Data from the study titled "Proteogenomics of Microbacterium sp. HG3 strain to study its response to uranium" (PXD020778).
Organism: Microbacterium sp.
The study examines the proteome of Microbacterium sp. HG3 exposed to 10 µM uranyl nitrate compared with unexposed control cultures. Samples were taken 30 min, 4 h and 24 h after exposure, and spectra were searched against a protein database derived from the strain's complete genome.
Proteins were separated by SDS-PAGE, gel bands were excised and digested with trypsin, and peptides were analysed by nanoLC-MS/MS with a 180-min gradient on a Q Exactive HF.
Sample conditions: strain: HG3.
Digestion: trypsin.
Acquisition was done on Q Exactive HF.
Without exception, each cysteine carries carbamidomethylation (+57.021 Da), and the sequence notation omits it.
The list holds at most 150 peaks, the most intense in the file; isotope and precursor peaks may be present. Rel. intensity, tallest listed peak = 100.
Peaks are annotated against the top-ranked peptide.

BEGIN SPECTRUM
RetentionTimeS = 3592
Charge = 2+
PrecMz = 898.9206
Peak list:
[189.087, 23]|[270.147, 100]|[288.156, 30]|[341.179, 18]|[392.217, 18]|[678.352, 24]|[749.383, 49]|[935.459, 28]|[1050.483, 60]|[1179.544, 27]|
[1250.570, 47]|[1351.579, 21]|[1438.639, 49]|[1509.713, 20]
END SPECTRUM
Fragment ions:
  392.217 y4
  678.352 y7 +NTA
  749.383 y8 +A
  935.459 y9 +W
  1050.483 y10 +D
  1179.544 y11 +E
  1250.570 y12 +A
  1438.639 y14 +ST
  1509.713 y15 +A
  189.087 b2 +TS
  288.156 b3 +V
  270.147 b3-H2O
  341.179 b4-H2O
Assignment: TSVASTAEDWANTAASSK
P(correct): 99%
Also possible: none close
Modifications: none
Elemental formula: C74H117N21O31
Calculated mass: 1795.8224 Da